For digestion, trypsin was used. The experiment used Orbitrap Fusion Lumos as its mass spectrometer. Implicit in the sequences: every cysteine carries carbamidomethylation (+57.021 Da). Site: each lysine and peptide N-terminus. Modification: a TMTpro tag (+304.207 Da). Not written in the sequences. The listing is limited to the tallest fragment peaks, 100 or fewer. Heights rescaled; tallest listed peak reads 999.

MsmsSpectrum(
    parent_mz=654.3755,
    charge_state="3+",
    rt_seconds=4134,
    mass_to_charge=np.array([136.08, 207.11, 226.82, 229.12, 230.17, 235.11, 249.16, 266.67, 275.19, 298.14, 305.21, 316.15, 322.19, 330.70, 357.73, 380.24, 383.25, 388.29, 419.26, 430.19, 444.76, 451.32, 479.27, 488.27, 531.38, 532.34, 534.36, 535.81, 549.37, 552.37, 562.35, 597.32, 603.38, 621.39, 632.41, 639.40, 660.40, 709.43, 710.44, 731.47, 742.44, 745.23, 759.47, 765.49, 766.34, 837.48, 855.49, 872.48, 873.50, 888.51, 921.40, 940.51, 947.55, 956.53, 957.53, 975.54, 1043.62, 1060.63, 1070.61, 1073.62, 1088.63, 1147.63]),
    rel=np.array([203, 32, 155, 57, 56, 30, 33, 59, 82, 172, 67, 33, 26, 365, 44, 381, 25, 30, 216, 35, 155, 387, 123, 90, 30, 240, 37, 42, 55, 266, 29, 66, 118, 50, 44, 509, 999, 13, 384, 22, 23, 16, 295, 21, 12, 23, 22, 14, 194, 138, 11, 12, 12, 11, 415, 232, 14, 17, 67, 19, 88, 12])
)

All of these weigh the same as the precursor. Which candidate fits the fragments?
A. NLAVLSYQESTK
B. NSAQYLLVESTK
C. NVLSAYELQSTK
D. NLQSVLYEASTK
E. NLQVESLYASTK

Best fit: E
Matched b and y ions by option: 6 for A, 4 for B, 4 for C, 7 for D and 13 for E.

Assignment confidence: secure, 99%
Labelled peaks:
136.08,Y immonium
207.11,internal YA-CO
229.12,internal VE
235.11,internal YA
298.14,internal VES-H2O
305.21,cleaved tag
316.15,internal VES
419.26,b1
451.32,y1
532.34,b2
534.36,y2-H2O
552.37,y2
621.39,y3-H2O
632.41,a3
639.40,y3
660.40,b3
710.44,y4
731.47,a4
742.44,b4-NH3
759.47,b4
855.49,y5-H2O
873.50,y5
888.51,b5
957.53,b6-H2O
975.54,b6
1060.63,a7
1070.61,b7-H2O
1073.62,y7
1088.63,b7